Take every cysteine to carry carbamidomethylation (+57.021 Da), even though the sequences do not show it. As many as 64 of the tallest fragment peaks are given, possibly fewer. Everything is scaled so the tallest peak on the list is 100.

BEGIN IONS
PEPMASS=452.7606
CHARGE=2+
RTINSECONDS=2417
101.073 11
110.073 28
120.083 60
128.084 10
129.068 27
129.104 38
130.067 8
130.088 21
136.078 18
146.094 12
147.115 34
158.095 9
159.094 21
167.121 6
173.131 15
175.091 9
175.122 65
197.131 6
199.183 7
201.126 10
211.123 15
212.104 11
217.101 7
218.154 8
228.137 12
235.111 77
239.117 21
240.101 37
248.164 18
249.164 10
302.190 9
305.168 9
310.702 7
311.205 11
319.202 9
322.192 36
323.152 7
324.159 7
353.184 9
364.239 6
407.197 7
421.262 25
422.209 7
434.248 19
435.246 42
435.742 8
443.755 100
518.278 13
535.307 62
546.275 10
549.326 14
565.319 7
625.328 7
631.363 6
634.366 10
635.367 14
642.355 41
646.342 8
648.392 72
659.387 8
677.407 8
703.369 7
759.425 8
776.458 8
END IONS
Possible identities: {"QQLNVFR": "99%"}
Modifications: none; Monoisotopic mass: 903.4926 Da; Backbone bonds with an ion: 6 of 6; Observed mass: 903.507 Da
Ion assignments:
101.073  a1
120.083  immonium F
158.095  y1-NH3
175.122  y1
228.137  int LN
239.117  b2-H2O
240.101  b2-NH3
305.168  y2-NH3
322.192  y2
353.184  b3-NH3
421.262  y3
443.755  prec-H2O 2+
518.278  y4-NH3
535.307  y4
565.319  b5-H2O
631.363  y5-NH3
648.392  y5
759.425  y6-NH3
776.458  y6
Probably co-isolated: LIHGQVATVWTK, 3+, precursor 451.60. Ions: y1 147.115, y2 248.164, b3 364.239, y3 434.248, b5 549.326, y5 634.366

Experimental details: The digesting enzyme was trypsin. Recorded with HCD fragmentation (instrument: Q Exactive HF-X).